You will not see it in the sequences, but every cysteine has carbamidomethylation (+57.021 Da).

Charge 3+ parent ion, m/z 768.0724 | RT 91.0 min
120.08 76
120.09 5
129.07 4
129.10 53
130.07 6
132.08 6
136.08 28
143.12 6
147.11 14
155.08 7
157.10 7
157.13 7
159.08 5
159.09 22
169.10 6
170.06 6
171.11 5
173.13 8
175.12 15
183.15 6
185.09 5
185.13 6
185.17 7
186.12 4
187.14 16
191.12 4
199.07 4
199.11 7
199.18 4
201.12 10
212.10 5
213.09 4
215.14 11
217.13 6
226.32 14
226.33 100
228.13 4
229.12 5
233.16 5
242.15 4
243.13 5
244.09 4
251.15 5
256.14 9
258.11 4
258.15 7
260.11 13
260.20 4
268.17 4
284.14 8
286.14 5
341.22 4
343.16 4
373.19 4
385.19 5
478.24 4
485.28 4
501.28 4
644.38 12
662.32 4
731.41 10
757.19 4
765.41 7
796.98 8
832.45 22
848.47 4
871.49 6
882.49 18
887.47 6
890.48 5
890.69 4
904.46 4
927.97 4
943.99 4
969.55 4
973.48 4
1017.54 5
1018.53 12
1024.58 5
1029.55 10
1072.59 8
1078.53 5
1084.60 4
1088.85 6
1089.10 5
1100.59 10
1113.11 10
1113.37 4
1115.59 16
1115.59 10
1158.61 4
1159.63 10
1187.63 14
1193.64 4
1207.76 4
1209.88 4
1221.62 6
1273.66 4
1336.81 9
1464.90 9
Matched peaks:
mz,ion
147.11,y1
260.20,y2
644.38,y5
731.41,y6
832.45,y7
1018.53,y8
1115.59,y9
1273.66,y11
882.49,b8
1029.55,b9
1100.59,b10
1187.63,b11
129.10,y1-H2O
1072.59,a10
1159.63,a11
286.14,int(TSP)
385.19,int(PWT)
120.08,imm(F)
159.09,imm(W)
Peptide candidates:
* MSPRPISLFASPWTSPTWLK - almost certain
PTMs: none | Monoisotopic mass: 2301.1980 Da | Error: -1.1 ppm | Explained intensity: 35% | Bonds covered: 10 of 19 | Precursor neutral mass: 2301.195 Da | Stretches of unproven order: M1-L8, P16-W18

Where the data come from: Derived from Rattus norvegicus. Sample details: strain: Brown Norway; material: visual cortex; treatment: orchiectomy. Enzymatic digestion was performed using trypsin. What were the spectra measured on? Orbitrap Exploris 480.